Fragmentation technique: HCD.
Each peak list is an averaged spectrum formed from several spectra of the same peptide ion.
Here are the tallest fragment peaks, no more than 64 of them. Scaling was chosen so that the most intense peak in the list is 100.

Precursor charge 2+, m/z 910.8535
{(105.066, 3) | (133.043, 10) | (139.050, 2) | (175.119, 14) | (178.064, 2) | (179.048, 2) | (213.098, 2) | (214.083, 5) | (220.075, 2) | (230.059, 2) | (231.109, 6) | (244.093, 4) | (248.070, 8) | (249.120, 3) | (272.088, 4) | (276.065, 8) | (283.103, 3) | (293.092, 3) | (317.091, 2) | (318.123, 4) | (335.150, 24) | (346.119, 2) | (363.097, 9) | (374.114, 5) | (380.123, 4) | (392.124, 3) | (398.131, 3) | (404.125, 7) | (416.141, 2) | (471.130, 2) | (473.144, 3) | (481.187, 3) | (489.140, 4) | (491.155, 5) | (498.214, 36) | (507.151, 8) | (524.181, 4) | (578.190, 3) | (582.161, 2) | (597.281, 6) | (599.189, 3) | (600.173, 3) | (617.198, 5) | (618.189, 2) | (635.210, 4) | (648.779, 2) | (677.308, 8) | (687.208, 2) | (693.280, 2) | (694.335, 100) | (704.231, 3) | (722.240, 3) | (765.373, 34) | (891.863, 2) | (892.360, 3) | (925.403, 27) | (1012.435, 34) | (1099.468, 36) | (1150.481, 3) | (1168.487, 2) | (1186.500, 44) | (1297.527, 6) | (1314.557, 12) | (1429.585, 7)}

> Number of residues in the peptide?
Peptide length = 16 residues.

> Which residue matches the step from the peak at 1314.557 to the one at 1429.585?
gap=115.028; residue=aspartate (D); residue mass=115.027

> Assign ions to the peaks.
175.119,y1 +R
335.150,y2 +C(+57.02)
498.214,y3 +Y
597.281,y4 +V
694.335,y5 +P
765.373,y6 +A
925.403,y7 +C(+57.02)
1012.435,y8 +S
1099.468,y9 +S
1186.500,y10 +S
1314.557,y11 +Q
1429.585,y12 +D
392.124,b4
507.151,b5 +D
635.210,b6 +Q
722.240,b7 +S
318.123,y2-NH3
481.187,y3-NH3
677.308,y5-NH3
1168.487,y10-H2O
1297.527,y11-NH3
648.779,y11-H2O(2+)
214.083,b3-H2O
374.114,b4-H2O
489.140,b5-H2O
617.198,b6-H2O
618.189,b6-NH3
704.231,b7-H2O
220.075,int(SC(+57.02)-CO)
230.059,int(SC(+57.02)-H2O)
244.093,int(DQ)
248.070,int(SC(+57.02))
276.065,int(C(+57.02)D)
363.097,int(SC(+57.02)D)
404.125,int(C(+57.02)DQ)
491.155,int(SC(+57.02)DQ)
133.043,Imm-C(cam)

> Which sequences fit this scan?
GSSC(+57.02)DQSSSC(+57.02)APVYC(+57.02)R
Chance of being right: 0.99

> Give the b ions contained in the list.
b4, b5, b6 and b7.

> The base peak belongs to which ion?
What appears at m/z 694.335 is y5, namely the last 5 residues (PVYCR), charge 1+.

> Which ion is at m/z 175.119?
m/z 175.119 corresponds to y1, i.e. the last residue (R), charge 1+.

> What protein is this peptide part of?
Keratin-associated protein 9-4 (KRTAP9-4, Q9BYQ2), residues 87 to 102.